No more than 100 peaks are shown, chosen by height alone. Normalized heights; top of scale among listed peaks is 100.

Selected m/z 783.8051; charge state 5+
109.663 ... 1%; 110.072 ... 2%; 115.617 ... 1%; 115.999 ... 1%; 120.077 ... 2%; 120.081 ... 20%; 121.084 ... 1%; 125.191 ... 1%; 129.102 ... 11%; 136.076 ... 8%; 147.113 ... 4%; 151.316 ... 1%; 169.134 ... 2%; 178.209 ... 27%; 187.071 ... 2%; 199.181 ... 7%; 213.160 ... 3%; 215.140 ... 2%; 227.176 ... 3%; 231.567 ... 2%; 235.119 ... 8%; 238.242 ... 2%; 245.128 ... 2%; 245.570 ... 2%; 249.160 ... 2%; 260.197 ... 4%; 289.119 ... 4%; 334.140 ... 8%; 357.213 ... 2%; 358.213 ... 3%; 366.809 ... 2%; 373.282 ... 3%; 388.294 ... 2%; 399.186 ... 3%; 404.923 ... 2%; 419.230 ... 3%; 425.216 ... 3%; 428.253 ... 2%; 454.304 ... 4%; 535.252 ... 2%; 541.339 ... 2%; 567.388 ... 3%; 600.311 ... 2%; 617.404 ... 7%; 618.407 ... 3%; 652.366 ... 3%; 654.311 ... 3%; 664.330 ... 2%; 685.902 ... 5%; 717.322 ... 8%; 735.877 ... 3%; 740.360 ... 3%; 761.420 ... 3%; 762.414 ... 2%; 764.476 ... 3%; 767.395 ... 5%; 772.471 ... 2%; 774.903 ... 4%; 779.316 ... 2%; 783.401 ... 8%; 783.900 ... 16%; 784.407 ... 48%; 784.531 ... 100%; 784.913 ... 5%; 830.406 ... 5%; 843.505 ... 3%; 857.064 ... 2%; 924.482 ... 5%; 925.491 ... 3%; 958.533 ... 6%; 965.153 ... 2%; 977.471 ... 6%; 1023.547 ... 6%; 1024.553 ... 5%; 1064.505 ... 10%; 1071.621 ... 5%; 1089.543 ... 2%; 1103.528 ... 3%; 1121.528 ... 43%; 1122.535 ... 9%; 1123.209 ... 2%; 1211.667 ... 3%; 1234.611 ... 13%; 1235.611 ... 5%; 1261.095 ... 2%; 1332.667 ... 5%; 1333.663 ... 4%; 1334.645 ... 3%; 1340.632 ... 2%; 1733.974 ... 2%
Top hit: no confident match

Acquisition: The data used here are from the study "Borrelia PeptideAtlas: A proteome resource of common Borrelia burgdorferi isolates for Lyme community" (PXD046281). The sample was sourced from Borreliella burgdorferi.